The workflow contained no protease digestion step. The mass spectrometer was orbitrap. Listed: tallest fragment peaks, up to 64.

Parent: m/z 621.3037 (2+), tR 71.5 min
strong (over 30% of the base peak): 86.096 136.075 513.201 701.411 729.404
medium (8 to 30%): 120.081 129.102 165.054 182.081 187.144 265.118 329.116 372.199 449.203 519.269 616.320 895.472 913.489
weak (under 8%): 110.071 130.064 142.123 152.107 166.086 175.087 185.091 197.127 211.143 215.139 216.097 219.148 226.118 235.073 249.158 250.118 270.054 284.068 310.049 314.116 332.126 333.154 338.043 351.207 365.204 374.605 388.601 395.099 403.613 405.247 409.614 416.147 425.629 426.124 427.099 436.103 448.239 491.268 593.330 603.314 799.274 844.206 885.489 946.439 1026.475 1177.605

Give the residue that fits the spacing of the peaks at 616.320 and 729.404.
Here the gap is 113.084, a match for leucine or isoleucine (L/I) with its residue mass of 113.084.

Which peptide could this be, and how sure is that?
SQRFPLPSM(ox)Y [0.99]

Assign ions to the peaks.
immonium L/I 86.096
immonium F 120.081
immonium Y 136.075
y1+ 182.081
int. PS 185.091
int. PL 211.143
b2+ 216.097
int. SM(ox) 235.073
y2-CH4SO+ 265.118
int. PSM(ox)-H2O 314.116
y2+ 329.116
int. PSM(ox) 332.126
b6++ 365.204
b3+ 372.199
y3+ 416.147
b8-H2O++ 448.239
y4-CH4SO+ 449.203
y4+ 513.201
b4+ 519.269
b5+ 616.320
a6+ 701.411
b6+ 729.404
a8+ 885.489
b8-H2O+ 895.472
b8+ 913.489

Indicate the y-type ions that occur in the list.
y1, y2, y3 and y4.

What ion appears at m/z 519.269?
m/z: 519.269 | Ion: b4+ | Description: the first 4 residues (SQRF), charge 1+

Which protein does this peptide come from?
TBC1 domain family member 7 (TBC1D7, Q9P0N9), residues 46 to 55.